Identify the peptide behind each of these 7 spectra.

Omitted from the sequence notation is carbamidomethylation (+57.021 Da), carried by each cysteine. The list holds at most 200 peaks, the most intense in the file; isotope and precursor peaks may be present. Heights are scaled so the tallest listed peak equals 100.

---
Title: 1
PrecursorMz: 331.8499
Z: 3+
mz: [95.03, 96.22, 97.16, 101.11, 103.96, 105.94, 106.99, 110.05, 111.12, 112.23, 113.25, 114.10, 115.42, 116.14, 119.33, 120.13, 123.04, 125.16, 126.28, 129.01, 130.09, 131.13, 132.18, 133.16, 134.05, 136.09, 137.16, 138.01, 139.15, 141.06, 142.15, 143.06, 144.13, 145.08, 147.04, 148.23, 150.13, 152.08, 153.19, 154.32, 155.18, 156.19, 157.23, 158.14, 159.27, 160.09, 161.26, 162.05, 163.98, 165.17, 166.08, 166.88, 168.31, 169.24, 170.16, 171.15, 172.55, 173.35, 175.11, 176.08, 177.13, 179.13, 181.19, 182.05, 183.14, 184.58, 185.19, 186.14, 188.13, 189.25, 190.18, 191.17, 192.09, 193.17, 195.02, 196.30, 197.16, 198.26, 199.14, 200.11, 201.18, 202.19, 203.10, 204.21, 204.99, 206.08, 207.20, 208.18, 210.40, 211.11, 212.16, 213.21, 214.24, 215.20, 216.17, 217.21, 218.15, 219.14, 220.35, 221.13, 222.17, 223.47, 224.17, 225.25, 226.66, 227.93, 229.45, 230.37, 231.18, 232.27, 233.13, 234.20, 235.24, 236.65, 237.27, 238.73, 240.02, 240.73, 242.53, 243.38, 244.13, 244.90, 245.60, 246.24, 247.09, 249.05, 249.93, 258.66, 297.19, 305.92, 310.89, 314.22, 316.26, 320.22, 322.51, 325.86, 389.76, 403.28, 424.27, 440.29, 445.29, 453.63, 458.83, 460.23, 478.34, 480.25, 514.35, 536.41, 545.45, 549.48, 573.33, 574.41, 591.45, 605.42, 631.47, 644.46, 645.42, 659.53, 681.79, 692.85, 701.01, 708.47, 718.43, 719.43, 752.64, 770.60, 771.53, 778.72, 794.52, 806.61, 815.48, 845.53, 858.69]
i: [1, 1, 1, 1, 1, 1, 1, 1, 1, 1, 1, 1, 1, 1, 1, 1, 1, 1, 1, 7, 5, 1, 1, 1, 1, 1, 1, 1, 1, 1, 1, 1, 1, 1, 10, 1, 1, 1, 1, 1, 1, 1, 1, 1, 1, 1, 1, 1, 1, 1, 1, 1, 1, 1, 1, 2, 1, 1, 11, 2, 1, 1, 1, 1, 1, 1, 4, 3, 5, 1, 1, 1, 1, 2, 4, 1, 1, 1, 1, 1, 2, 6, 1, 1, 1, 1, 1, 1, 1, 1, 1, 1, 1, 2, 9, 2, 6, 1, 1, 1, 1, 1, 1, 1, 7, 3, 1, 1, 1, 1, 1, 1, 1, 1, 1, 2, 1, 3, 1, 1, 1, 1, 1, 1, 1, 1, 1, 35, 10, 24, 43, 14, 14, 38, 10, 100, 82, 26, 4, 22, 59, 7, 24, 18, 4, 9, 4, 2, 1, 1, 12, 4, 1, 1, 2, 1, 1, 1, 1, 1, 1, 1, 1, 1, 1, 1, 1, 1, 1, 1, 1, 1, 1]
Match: NTFDIAGKK
P(correct): 0.99
Annotation:
  325.86 precursor-H2O+++
  389.76 y7++
  258.66 y5++
  403.28 y4
  440.29 y8++
  460.23 b4-H2O
  316.26 y6++
  314.22 y3-H2O
  573.33 b5-H2O
  147.04 y1
  216.17 b2
  202.19 y4++
  188.13 a2
  424.27 b8++
  478.34 b4
  574.41 b5-H2O iso1
  631.47 y6

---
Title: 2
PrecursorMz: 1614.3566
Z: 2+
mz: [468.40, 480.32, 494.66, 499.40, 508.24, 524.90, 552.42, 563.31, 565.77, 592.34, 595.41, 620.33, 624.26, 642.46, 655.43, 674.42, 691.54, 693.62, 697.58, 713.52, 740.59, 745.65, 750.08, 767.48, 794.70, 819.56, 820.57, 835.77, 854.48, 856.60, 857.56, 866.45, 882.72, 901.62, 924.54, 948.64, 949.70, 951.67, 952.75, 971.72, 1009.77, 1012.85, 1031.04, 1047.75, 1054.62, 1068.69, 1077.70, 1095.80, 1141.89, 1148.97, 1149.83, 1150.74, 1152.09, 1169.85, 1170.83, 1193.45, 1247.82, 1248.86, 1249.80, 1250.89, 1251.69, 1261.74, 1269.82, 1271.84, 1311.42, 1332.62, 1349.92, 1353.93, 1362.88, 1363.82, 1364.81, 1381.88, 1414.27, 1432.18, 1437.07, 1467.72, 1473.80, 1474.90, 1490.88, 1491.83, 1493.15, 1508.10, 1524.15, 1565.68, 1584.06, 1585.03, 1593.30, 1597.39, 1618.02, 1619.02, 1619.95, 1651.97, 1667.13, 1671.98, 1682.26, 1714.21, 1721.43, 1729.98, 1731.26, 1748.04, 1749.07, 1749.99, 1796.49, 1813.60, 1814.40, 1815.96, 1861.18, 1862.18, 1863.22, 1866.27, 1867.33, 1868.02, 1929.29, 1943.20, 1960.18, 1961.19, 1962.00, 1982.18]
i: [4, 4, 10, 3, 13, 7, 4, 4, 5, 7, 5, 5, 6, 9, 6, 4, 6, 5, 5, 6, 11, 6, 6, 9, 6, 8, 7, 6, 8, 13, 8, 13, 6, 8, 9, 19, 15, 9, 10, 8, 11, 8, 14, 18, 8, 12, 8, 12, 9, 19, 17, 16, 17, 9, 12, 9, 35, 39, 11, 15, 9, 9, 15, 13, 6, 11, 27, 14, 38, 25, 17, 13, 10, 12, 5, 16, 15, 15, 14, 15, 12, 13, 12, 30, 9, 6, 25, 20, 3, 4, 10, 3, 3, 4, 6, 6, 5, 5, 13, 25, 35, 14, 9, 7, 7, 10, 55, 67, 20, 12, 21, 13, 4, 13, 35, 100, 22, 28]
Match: VPVATGSLTELTVVLEKQDVTVEQVNEAMK
P(correct): 0.98
Annotation:
  1862.18 y16 iso1
  1861.18 y16
  1362.88 y12
  1960.18 y17
  1247.82 y11
  1349.92 b14-H2O
  1748.04 y15
  1363.82 y12 iso1
  948.64 y8
  1047.75 y9
  1491.83 y13 iso1
  1250.89 b13-H2O
  949.70 y8 iso1
  1490.88 y13
  1943.20 y17-NH3
  1068.69 b11
  1866.27 b18
  1169.85 b12
  1141.89 a12
  819.56 y7
  971.72 y17-H2O++
  592.34 y5
  691.54 y6
  697.58 a8
  1729.98 y15-H2O
  468.40 b5
  674.42 y6-NH3
  1619.02 y14

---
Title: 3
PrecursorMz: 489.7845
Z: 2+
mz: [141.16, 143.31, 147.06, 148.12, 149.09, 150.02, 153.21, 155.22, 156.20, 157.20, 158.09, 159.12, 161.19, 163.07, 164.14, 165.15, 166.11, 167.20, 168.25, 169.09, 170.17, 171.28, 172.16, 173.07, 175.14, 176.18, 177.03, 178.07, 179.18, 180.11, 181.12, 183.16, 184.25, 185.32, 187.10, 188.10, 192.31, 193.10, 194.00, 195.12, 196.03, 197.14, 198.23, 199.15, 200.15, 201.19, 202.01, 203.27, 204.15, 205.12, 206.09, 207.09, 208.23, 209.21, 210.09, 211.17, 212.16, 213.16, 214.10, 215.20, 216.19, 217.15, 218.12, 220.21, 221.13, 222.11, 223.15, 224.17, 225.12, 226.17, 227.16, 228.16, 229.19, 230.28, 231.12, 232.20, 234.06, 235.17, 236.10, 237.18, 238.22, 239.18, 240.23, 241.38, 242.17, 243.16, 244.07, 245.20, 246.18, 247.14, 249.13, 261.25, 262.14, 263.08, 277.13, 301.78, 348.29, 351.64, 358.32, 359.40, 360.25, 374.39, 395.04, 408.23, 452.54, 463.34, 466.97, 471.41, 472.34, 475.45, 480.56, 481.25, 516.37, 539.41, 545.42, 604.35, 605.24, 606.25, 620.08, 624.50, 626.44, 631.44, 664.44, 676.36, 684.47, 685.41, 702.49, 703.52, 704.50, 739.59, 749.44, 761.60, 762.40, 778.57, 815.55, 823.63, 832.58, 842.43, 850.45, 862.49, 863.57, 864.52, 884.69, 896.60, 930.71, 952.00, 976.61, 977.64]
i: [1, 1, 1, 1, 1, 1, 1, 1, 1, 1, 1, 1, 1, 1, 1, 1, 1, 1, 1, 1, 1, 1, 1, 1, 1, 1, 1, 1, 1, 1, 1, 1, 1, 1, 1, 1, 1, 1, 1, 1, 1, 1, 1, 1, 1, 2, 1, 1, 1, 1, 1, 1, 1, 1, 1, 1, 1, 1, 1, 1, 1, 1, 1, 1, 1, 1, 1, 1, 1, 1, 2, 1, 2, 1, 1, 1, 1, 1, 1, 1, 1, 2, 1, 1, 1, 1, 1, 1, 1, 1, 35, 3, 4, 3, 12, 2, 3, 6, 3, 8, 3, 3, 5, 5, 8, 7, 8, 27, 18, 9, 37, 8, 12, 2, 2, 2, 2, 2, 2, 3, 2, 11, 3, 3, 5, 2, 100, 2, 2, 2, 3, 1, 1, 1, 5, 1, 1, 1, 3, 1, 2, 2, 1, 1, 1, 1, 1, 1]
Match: YIADIQKK
P(correct): 0.99
Annotation:
  702.49 y6
  480.56 precursor-H2O++
  249.13 a2
  516.37 y4
  277.13 b2
  631.44 y5
  463.34 b4
  684.47 y6-H2O
  348.29 b3
  703.52 y6 iso1
  685.41 y6-H2O iso1

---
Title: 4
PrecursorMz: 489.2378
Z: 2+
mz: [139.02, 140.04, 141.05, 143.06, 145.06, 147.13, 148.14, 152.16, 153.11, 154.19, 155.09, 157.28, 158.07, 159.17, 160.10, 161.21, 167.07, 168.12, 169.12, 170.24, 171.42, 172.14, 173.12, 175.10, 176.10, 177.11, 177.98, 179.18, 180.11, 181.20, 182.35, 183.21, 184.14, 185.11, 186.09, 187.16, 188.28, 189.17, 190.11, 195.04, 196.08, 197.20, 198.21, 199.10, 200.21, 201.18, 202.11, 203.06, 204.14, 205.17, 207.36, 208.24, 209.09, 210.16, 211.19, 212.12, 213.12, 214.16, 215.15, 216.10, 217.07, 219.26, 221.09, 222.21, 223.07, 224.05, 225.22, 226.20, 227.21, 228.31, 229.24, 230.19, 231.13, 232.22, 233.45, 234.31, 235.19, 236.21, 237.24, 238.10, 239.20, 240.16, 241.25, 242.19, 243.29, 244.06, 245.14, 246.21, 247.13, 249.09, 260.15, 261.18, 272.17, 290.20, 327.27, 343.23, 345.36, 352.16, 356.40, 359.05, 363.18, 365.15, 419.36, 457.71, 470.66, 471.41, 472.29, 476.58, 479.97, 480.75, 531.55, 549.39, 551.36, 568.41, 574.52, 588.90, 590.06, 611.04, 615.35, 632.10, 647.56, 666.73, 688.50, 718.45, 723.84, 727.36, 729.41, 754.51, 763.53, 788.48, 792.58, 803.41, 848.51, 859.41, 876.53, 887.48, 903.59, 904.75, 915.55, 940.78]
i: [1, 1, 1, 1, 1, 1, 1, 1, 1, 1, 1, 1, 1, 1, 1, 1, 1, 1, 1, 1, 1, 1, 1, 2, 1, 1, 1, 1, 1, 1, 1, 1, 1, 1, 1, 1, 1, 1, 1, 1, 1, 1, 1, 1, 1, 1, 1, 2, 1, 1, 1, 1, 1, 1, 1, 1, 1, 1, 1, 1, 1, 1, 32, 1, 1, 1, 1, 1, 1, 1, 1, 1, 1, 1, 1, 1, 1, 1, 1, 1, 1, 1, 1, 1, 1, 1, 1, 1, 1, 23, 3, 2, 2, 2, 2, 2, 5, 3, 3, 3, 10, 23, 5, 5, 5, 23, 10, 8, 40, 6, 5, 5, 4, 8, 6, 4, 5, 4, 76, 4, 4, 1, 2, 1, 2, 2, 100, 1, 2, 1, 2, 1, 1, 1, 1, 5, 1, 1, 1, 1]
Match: TFNPVEDR
P(correct): 0.98
Annotation:
  729.41 y6
  615.35 y5
  479.97 precursor-H2O++
  221.09 a2
  249.09 b2
  365.15 y6++
  363.18 b3
  419.36 y3

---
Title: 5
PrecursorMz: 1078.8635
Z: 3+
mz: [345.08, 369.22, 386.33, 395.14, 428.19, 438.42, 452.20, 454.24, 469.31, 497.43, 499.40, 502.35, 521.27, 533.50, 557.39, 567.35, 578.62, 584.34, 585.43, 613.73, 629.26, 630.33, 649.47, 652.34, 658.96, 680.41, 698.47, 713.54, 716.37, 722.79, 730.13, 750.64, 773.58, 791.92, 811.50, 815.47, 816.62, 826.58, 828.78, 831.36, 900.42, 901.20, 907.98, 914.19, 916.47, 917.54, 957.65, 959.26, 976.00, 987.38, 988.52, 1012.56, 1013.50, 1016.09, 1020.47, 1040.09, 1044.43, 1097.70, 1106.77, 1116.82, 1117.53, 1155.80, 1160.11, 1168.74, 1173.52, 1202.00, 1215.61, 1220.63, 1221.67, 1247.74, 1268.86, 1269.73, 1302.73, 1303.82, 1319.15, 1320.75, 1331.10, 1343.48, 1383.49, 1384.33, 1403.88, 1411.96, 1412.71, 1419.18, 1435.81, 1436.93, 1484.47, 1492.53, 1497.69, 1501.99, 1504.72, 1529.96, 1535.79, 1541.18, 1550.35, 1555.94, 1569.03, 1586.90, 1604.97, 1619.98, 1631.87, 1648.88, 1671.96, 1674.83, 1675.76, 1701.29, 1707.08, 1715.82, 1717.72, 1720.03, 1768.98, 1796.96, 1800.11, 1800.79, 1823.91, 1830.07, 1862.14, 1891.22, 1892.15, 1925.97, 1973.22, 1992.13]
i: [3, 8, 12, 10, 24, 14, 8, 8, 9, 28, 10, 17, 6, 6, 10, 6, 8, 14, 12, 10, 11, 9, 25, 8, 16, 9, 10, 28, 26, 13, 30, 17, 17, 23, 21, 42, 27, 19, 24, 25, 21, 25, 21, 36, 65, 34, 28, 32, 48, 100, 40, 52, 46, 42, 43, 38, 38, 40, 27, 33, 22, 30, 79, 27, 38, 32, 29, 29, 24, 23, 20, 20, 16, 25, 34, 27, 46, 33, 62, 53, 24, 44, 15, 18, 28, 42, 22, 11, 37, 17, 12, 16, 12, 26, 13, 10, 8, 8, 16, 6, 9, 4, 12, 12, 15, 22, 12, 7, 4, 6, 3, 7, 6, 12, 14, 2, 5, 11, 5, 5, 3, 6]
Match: GLQKIGVETGGDLKTAYADGGPIESGNTDGEGK
P(correct): 0.90
Annotation:
  1497.69 b15
  959.26 b19++
  1220.63 b25-H2O++
  497.43 y10++
  1268.86 b13
  1269.73 b13 iso1
  1535.79 b32-H2O++
  1569.03 b16
  578.62 b12++
  521.27 b11++

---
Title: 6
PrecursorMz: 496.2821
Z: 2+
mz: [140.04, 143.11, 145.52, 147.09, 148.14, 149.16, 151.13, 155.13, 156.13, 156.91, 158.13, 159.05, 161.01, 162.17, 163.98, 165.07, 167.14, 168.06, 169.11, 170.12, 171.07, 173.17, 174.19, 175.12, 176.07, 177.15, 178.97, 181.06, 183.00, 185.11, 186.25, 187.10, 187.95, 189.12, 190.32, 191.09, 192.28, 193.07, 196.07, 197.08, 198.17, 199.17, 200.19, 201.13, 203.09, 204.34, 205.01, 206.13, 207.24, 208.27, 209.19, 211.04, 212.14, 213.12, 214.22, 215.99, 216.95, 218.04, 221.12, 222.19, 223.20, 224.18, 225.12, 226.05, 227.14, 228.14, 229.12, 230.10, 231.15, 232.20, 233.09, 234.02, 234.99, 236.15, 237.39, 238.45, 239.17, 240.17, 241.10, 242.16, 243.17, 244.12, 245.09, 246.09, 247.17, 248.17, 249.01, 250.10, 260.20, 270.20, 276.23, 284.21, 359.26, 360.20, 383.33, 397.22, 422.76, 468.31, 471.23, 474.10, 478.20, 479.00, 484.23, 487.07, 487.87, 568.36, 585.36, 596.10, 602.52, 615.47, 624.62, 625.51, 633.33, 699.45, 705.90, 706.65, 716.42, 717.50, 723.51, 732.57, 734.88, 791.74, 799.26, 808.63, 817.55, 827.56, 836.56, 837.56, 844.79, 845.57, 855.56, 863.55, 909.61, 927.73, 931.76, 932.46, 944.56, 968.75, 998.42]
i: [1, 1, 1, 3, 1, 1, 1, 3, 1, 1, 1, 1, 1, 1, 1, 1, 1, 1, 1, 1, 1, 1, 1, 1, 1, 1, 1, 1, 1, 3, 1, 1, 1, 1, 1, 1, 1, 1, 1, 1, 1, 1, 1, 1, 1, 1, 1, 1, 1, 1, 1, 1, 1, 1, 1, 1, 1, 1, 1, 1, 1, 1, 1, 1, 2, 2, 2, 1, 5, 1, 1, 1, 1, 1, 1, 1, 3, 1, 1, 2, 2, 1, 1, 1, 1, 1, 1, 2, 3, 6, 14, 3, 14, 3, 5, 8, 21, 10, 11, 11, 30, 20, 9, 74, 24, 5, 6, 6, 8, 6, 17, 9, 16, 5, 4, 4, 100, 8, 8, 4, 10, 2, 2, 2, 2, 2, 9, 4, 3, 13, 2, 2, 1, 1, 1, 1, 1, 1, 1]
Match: FKNQDVLK
P(correct): 0.99
Annotation:
  716.42 y6
  487.07 precursor-H2O++
  422.76 y7++
  633.33 b5
  359.26 y3
  276.23 b2
  845.57 b7
  717.50 y6 iso1
  602.52 y5
  585.36 y5-NH3
  699.45 y6-NH3
  147.09 y1
  260.20 y2
  360.20 y3 iso1
  817.55 a7
  242.16 y2-H2O

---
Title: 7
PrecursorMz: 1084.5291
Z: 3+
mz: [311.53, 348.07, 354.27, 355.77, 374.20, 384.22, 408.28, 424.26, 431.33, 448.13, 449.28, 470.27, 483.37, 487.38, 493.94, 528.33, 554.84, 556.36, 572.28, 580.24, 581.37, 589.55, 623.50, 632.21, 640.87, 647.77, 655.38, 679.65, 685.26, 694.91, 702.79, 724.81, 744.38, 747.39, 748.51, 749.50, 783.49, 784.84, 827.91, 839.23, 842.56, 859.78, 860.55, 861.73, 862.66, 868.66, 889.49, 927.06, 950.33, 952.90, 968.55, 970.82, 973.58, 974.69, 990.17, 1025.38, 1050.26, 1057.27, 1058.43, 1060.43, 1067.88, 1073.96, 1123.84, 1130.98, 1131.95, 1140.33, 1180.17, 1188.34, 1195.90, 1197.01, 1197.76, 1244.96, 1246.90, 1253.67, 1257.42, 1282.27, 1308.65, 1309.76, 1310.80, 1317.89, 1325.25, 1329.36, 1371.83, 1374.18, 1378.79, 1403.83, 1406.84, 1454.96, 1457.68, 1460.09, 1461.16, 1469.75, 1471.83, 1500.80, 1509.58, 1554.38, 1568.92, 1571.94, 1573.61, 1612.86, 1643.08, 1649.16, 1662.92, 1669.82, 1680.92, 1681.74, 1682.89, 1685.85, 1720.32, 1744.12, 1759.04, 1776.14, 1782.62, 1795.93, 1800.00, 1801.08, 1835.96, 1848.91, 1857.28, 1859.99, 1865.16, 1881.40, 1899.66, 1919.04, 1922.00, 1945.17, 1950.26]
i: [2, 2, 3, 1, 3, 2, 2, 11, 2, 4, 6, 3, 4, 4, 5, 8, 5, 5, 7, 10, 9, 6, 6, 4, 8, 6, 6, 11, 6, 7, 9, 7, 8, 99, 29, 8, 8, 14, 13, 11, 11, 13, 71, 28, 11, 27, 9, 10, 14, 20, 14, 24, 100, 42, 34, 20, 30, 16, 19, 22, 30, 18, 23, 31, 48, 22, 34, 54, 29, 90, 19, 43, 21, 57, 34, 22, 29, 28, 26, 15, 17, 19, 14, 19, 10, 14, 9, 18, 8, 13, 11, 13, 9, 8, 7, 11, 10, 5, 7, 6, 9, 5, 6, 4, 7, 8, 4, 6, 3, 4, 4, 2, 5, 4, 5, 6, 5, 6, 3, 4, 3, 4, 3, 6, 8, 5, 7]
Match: NVNNNHEPIYISGNNAENNAVIIGLEDWK
P(correct): 0.99
Annotation:
  973.58 y8
  747.39 y6
  1197.01 b22++
  860.55 y7
  974.69 y8 iso1
  1130.98 b21-H2O++
  1308.65 b11
  748.51 y6 iso1
  1309.76 b11 iso1
  861.73 y7 iso1
  1140.33 b21++
  1329.36 b25-H2O++
  1371.83 y12
  1460.09 b27++
  424.26 b4-H2O
  842.56 y7-H2O
  1500.80 y13
  1681.74 b15 iso1
  528.33 a5
  1680.92 b15
  1801.08 y16 iso1
  1685.85 y15
  1571.94 y14
  1800.00 y16
  556.36 b5
  448.13 y3
  487.38 y8++
  374.20 y6++

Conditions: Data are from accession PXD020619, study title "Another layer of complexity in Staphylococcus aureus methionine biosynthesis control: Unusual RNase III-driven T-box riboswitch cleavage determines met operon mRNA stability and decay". The sample is from Staphylococcus aureus subsp. aureus str. Newman. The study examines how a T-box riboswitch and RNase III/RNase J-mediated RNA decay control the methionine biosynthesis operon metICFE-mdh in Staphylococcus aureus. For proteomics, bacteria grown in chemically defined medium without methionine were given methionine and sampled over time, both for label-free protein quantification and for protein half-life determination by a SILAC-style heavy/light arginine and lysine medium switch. Cleaved with trypsin. Fragments were measured at unit resolution, so match them within 0.5 m/z.